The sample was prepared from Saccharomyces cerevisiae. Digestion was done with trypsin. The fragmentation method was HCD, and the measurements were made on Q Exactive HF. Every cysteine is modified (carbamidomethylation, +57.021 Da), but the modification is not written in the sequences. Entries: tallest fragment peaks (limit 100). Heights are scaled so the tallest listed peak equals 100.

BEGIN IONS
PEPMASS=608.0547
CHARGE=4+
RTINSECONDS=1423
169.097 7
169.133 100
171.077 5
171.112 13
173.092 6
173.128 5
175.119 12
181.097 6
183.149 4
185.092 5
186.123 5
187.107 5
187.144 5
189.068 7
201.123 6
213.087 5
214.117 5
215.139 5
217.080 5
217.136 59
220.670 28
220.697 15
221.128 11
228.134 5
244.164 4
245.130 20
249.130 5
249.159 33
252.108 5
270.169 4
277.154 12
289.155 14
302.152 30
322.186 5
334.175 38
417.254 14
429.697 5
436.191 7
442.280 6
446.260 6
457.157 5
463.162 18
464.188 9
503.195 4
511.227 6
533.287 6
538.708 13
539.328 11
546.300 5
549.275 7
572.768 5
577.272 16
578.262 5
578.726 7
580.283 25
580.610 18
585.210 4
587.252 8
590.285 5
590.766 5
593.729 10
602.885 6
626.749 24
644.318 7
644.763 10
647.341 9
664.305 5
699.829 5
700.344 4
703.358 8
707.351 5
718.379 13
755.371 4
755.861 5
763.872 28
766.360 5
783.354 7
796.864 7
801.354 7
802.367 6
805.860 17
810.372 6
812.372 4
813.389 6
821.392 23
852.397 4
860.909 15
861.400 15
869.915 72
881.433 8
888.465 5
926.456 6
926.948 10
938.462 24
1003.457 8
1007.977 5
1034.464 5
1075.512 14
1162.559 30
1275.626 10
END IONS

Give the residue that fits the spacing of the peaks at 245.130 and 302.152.
Taking the difference yields 57.022, in agreement with glycine (G), residue mass 57.021.

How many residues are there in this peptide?
The peptide is 22 residues long.

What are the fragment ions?
217.136  a2
245.130  b2
252.108  int(GGH)
302.152  b3
334.175  int(GLY)
417.254  y3
464.188  int(PDGGH)
546.300  y4
572.768  y10-H2O++
577.272  int(PDGGHL)
580.283  y16+++
647.341  y5
718.379  y6
755.371  y14-NH3++
763.872  y14++
812.372  y15-H2O++
821.392  y15++
860.909  y16-H2O++
861.400  y16-NH3++
869.915  y16++
881.433  y7
926.456  y17++
938.462  y8
1007.977  y18++
1075.512  y9
1162.559  y10
1275.626  y11

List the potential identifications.
1. LMGLYLPDGGHLSHGYATENRK [99%]